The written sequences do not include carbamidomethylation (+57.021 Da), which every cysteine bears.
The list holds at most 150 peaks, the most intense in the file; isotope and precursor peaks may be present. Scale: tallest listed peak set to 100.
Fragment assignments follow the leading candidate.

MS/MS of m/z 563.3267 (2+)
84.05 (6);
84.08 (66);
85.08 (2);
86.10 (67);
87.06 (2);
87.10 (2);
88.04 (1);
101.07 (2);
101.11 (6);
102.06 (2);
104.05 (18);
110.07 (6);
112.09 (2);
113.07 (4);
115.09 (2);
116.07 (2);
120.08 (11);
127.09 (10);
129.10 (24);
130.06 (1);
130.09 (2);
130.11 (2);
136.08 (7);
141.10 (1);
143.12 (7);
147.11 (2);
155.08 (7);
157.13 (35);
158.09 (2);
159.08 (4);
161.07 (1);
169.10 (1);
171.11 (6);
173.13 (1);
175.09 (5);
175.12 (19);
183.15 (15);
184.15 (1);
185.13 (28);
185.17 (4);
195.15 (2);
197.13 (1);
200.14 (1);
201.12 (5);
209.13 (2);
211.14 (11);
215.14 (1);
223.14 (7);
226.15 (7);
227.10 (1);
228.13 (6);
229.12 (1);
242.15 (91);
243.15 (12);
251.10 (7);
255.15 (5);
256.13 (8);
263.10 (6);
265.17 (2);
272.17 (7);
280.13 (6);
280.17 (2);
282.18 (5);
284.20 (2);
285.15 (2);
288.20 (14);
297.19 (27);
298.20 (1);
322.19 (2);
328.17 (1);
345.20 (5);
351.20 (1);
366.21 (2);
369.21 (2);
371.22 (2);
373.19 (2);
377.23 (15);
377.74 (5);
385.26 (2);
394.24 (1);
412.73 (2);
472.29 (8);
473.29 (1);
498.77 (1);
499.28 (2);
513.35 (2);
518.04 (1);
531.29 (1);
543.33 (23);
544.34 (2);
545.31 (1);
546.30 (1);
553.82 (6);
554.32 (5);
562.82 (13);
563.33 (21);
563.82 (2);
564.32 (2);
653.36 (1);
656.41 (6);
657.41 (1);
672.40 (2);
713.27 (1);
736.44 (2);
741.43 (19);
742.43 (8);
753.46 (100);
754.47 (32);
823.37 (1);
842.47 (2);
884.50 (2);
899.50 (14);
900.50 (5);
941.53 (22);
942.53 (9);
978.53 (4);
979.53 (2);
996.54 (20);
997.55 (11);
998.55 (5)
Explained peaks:
* 175.12 = y1
* 272.17 = y2
* 385.26 = y3
* 472.29 = y4
* 543.33 = y5
* 656.41 = y6
* 753.46 = y7
* 377.23 = y7(2+)
* 884.50 = y8
* 941.53 = y9
* 185.13 = b2
* 242.15 = b3
* 373.19 = b4
* 158.09 = y1-NH3
* 255.15 = y2-NH3
* 736.44 = y7-NH3
* 157.13 = a2
* 345.20 = a4
* 563.33 = p(2+)
* 143.12 = internal LG-CO
* 159.08 = internal AS
* 171.11 = internal LG
* 173.13 = internal SL-CO
* 183.15 = internal PI-CO
* 201.12 = internal SL
* 211.14 = internal PI
* 282.18 = internal PIA
* 369.21 = internal PIAS
* 86.10 = L/I immonium
* 104.05 = M immonium
* 112.09 = R-NH3 immonium
* 87.10 = L/I immonium isotope
* 184.15 = internal PI-CO isotope
* 243.15 = b3 isotope
* 377.74 = y7(2+) isotope
* 473.29 = y4 isotope
* 563.82 = p(2+) isotope
* 657.41 = y6 isotope
* 754.47 = y7 isotope
* 942.53 = y9 isotope
Top candidate: ALGMPIASLPR, secure, 99%
Modified residues: none
Molecular formula: C50H88N14O13S
Monoisotopic mass: 1124.6376 Da
Intensity explained: 58%
Backbone bonds with an ion: 9 of 10
Protein's organism: Paracoccus denitrificans
Precursor neutral mass: 1124.639 Da
Order not fixed by the main ion series: A1-L2

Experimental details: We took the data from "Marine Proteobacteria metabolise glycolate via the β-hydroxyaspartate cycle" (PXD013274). Taxon: Paracoccus denitrificans PD1222. Recorded for this sample: strain: PD1222; material: cells; time: mid-exponential phase; extract: SDS lysate, tryptic peptides (SP3). The protein sample was treated with trypsin for digestion. The instrument used was Q Exactive.